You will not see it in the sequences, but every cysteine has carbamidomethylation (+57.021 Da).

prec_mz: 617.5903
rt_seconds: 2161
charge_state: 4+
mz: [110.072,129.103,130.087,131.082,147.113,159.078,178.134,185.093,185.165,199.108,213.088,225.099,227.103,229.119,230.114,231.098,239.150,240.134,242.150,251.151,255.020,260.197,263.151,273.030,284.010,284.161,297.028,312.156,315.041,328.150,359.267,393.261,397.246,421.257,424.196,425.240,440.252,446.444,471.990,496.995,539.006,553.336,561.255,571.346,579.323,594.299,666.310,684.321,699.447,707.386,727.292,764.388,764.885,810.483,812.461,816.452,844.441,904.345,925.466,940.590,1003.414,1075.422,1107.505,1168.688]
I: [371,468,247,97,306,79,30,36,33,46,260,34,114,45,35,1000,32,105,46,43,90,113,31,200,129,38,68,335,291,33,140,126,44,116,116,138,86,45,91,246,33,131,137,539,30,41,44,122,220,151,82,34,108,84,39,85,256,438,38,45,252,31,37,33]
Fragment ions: 110.072 is imm H, 129.103 is y1-H2O, 130.087 is y1-NH3, 147.113 is y1, 260.197 is y2, 312.156 is int PDV, 328.150 is int PET, 359.267 is y3, 393.261 is a4, 421.257 is b4, 424.196 is int HSAQ, 425.240 is int PDVI, 440.252 is int KPDV, 553.336 is y5-H2O, 571.346 is y5, 579.323 is b6, 684.321 is int PETQLD, 699.447 is y6, 707.386 is b7, 764.388 is b14²⁺, 810.483 is y7-NH3, 812.461 is y14²⁺, 816.452 is a8, 844.441 is b8, 940.590 is y8, 1168.688 is y10
Matches:
1. LGIHSAQHPETQLDLQKPDVIK (confident)
Calculated mass: 2466.3231 Da
Precursor mass error: +3.7 ppm
Bond coverage: 11 of 21
Source protein: Centrosomal protein of 85 kDa (CEP85, Q6P2H3)
Residues: 706-727
Taxon: Homo sapiens
Precursor neutral mass: 2466.332 Da
Stretches of unproven order: L1-H4, S5-A6, P9-Q12, L13-D14, L15-Q16, P18-D19

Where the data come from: The biological source of the sample is Homo sapiens. Which fragmentation method? HCD.